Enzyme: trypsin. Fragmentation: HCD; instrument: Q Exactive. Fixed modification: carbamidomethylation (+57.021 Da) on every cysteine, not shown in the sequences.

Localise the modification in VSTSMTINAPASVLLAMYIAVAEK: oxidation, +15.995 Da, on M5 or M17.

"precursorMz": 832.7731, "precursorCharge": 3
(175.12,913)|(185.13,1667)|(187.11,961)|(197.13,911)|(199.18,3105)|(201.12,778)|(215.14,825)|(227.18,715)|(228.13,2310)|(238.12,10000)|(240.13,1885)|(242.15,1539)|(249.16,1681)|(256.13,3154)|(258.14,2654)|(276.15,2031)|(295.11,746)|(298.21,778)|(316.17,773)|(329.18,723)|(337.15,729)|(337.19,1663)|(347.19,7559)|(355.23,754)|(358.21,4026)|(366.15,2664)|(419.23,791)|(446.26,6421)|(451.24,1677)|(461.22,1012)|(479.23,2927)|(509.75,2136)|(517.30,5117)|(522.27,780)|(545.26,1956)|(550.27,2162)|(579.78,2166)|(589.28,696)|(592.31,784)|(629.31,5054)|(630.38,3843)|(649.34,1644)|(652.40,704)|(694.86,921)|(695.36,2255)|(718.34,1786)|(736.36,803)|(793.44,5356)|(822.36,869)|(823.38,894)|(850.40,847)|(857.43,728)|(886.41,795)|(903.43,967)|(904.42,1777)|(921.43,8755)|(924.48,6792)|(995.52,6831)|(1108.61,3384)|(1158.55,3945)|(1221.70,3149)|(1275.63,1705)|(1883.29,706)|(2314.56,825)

The position is M5, as in VSTSM[Oxidation]TINAPASVLLAMYIAVAEK. Placement on M5 fits b9 at 921.43, y8 at 924.48 and y9 at 995.52; placement on M17 does not.

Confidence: 0.99
Fragment annotation:
- LA internal, 185.13
- b2, 187.11
- TI-18 internal, 197.13
- LL-28 internal, 199.18
- TI internal, 215.14
- LL internal, 227.18
- IN internal, 228.13
- PAS-18 internal, 238.12
- APA internal, 240.13
- AVA internal, 242.15
- PAS internal, 256.13
- y2-18, 258.14
- y2, 276.15
- MY internal, 295.11
- LLA internal, 298.21
- LAM internal, 316.17
- y3-18, 329.18
- y3, 347.19
- IAVA internal, 355.23
- AMY internal, 366.15
- y4, 446.26
- LAMY internal, 479.23
- y5, 517.30
- y6, 630.38
- b7-18, 718.34
- b7, 736.36
- y7, 793.44
- b8, 850.40
- b9-64, 857.43
- b9-18, 903.43
- b9-17, 904.42
- b9, 921.43
- y8, 924.48
- y9, 995.52
- y10, 1108.61
- b12-18, 1158.55
- y11, 1221.70
- b13, 1275.63